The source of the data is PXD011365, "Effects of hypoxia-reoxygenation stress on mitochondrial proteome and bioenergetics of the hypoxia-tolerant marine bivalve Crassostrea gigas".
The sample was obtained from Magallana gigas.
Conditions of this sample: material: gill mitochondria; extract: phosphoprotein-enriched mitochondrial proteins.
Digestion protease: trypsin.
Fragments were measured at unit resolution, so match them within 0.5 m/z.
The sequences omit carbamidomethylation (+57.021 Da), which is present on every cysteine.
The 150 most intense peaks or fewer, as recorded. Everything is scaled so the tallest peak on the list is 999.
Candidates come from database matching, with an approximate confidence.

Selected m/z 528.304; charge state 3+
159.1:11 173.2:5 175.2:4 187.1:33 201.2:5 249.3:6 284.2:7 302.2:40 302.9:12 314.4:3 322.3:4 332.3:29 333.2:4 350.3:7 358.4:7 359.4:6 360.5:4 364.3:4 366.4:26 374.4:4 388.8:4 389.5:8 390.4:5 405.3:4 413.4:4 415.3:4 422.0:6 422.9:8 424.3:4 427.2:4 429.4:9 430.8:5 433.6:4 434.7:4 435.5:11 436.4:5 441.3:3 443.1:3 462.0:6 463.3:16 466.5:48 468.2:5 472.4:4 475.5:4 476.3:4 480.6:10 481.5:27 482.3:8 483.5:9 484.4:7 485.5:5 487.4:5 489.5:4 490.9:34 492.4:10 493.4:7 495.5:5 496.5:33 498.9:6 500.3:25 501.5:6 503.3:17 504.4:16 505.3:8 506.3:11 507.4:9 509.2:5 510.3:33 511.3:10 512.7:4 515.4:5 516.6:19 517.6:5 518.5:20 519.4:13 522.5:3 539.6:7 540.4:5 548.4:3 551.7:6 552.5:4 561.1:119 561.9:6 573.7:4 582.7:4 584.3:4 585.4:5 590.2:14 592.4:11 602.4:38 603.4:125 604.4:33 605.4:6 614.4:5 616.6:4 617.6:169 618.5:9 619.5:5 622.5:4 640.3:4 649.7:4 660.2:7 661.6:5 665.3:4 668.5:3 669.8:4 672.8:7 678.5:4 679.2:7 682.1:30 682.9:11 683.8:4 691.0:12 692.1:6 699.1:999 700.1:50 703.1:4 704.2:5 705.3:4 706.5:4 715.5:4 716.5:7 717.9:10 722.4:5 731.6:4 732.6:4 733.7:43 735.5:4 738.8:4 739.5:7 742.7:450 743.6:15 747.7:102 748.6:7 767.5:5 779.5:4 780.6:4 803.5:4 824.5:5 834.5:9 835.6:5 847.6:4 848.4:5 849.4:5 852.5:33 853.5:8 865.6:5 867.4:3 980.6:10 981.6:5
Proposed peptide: VSYIEFLKPFALR
Probability correct: 99%
Mods: none; Chemical formula: C78H119N17O18; Calculated mass: 1581.8919 Da; Explained intensity: 67%; Backbone bonds with an ion: 7 of 12; Residues whose order the peaks leave open: F6-L7, P9-R13
Labelled peaks:
187.1: b2
302.2: y5++
332.3: b3-H2O
366.4: y6++
466.5: y11+++
490.9: b8++
496.5: y8++
561.1: y9++
603.4: y5
604.4: y5 M+1
617.6: y10++
699.1: y11++
733.7: y12-H2O++
742.7: y12++
852.5: b7
853.5: b7 M+1